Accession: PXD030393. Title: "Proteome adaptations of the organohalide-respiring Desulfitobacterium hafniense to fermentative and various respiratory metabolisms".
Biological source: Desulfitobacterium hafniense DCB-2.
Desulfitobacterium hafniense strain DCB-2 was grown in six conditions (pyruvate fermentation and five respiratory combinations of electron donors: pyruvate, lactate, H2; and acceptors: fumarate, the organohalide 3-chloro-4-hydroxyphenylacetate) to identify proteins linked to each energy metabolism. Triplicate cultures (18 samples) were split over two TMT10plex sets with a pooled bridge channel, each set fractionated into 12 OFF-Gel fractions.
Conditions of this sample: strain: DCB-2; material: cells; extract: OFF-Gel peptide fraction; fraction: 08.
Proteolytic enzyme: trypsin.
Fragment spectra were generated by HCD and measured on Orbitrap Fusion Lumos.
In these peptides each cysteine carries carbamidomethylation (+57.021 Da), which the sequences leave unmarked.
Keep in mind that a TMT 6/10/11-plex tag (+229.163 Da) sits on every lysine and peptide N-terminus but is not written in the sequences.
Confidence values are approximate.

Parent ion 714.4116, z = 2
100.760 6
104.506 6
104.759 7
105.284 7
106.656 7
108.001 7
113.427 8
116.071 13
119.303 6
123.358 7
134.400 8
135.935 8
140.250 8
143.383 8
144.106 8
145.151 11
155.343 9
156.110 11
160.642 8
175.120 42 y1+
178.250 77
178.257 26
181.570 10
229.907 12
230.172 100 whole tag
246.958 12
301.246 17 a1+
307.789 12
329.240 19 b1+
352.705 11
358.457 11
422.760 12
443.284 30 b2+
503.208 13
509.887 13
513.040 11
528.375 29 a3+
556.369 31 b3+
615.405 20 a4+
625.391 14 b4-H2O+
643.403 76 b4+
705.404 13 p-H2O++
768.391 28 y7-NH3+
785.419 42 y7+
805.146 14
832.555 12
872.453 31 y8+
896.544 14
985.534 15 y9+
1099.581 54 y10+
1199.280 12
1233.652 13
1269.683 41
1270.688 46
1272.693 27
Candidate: VNLSPPSVTER (99%)
Chemical formula: C59[13C]4H107N16[15N]O20
Precursor mass error: +7.3 ppm
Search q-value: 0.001
Protein: Transcriptional regulator, AsnC family (Dhaf_2206, B8FSM9)
Organism: Desulfitobacterium hafniense
Observed mass: 1426.809 Da